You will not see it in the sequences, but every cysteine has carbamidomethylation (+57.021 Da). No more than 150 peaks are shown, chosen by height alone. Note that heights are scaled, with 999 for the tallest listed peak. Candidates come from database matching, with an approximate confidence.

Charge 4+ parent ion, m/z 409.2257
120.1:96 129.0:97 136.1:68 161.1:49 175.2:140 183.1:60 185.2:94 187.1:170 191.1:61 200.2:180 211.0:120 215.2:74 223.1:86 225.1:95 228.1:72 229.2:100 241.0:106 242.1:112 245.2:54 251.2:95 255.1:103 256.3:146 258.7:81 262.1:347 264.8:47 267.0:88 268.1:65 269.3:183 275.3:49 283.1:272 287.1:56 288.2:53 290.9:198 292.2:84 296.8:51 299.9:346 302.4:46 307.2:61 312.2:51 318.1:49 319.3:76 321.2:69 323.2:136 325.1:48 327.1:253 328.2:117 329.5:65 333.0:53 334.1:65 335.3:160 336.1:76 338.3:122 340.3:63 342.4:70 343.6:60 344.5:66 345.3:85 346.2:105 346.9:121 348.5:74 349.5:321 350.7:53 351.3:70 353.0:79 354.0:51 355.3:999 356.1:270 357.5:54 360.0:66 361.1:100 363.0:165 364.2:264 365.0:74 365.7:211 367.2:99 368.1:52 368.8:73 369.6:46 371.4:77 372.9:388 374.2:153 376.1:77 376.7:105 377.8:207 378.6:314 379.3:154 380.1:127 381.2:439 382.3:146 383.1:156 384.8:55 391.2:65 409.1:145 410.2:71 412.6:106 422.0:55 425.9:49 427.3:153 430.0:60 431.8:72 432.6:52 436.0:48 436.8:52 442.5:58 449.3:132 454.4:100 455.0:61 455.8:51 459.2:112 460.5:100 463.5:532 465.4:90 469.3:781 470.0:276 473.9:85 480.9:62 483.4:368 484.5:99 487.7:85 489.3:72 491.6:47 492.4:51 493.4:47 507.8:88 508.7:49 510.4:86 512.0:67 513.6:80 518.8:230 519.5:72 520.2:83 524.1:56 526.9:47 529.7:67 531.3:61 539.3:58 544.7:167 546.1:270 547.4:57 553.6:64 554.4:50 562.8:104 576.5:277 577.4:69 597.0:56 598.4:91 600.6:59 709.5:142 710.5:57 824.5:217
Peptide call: RVVKDVLDYFHSR (0.99)
Molecular formula: C74H116N22O20; Mass error: +0.0 ppm; Matched intensity: 31%; Bond coverage: 10 of 12; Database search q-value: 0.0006; Precursor neutral mass: 1632.874 Da; Order not shown by the fragments: R1-V2, F10-H11
Peak identities: 175.2 [y1]; 262.1 [y2]; 546.1 [y4]; 709.5 [y5]; 824.5 [y6]; 469.3 [y7++]; 518.8 [y8++]; 576.5 [y9++]; 256.3 [b2]; 355.3 [b3]; 483.4 [b4]; 598.4 [b5]; 299.9 [b5++]; 349.5 [b6++]; 463.5 [b8++]; 120.1 [Imm-F]; 136.1 [Imm-Y]; 356.1 [b3 isotope]; 484.5 [b4 isotope]; 710.5 [y5 isotope]

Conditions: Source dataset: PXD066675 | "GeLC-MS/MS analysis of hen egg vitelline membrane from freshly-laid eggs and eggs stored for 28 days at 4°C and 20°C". Taxon: Gallus gallus. The sample: strain: Lohmann Tradition laying hens; material: egg vitelline membrane; time: 28 days storage; treatment: storage at 20 °C. Digestion of the proteins employed trypsin. Note that the instrument was LTQ Orbitrap Velos. Fragment tolerance: 0.5 m/z.